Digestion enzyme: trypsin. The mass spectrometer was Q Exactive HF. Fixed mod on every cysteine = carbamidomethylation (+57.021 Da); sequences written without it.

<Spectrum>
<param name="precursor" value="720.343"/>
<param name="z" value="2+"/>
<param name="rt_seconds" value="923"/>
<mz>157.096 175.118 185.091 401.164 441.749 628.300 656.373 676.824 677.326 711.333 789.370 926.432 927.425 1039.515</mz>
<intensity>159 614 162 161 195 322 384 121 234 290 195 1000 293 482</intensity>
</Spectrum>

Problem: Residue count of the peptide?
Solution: A total of 12 residues.

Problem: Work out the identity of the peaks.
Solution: 926.432 is y7; 175.118 is y1; 1039.515 is y8; 628.300 is y10^2; 711.333 is p-H2O^2; 789.370 is y6; 185.091 is b2; 401.164 is b4; 157.096 is a2; 676.824 is y11^2

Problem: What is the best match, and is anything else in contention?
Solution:
  SPSQ[Deamidated]LHEEQVER: 95%

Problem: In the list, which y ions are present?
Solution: y1, y6, y7, y8, y10 and y11.